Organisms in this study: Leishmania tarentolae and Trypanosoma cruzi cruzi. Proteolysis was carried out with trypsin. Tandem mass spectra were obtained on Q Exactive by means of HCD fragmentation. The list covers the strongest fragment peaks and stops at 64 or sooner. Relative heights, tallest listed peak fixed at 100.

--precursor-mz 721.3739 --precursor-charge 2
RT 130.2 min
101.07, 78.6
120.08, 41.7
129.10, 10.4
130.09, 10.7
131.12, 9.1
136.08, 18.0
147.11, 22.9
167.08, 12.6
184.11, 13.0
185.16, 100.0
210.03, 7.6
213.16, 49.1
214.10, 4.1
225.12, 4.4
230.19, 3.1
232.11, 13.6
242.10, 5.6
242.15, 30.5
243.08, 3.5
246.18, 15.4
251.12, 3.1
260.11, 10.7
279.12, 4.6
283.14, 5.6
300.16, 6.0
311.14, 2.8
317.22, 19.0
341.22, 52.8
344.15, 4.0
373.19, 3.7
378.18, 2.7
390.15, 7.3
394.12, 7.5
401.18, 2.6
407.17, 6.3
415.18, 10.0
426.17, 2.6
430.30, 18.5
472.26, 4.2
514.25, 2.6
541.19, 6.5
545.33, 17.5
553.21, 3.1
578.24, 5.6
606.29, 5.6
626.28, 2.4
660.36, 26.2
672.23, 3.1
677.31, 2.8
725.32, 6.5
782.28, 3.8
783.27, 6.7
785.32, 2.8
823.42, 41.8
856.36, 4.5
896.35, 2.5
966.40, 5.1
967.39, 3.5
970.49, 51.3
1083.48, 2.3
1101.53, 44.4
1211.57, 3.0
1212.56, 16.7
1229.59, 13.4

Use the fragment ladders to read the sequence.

With a charge of 2+, the precursor at m/z 721.3739 amounts to 1440.733 Da as a neutral molecule.

y series, C-terminal end first, starting from the mass of water plus a proton (19.018):
y1 147.11: +128.09 = K
y2 246.18: +99.07 = V
y3 317.22: +71.04 = A
y4 430.30: +113.08 = L/I
y5 545.33: +115.03 = D
y6 660.36: +115.03 = D
y7 823.42: +163.06 = Y
y8 970.49: +147.07 = F
y9 1101.53: +131.04 = M
y10 1229.59: +128.06 = Q
The whole peptide (MH+) lies 212.15 above the last y ion, matching a gap that could be L/I + V

For the b series, read from the N-terminus and start from a proton (1.007):
b2 213.16: +212.15 = a gap that could be L/I + V
b3 341.22: +128.06 = Q
b4 472.26: +131.04 = M

The steps fix (212.15 Da)QMFYDDLAVK, where a mass stands for residues that they leave open. L stands for leucine or isoleucine, which have the same mass.

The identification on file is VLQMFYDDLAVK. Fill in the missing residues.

VL accounts for the 212.15 gap (calc. 212.152).
Its calculated mass is 1440.732 Da, and the precursor gives 1440.733.

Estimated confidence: very strong, 99%
Peak assignments:
- 101.07: imm(Q)
- 120.08: imm(F)
- 129.10: y1-H2O
- 130.09: y1-NH3
- 136.08: imm(Y)
- 147.11: y1
- 185.16: a2
- 213.16: b2
- 232.11: int QM-CO
- 242.15: int LQ
- 246.18: y2
- 260.11: int QM
- 283.14: int FY-CO
- 300.16: int DLA
- 311.14: int FY
- 317.22: y3
- 341.22: b3
- 344.15: int DDL
- 373.19: int LQM
- 394.12: int YDD
- 407.17: int QMF
- 415.18: int DDLA
- 426.17: int FYD
- 430.30: y4
- 472.26: b4
- 541.19: int FYDD
- 545.33: y5
- 606.29: y10-H2O²⁺
- 660.36: y6
- 823.42: y7
- 970.49: y8
- 1101.53: y9
- 1211.57: y10-H2O
- 1212.56: y10-NH3
- 1229.59: y10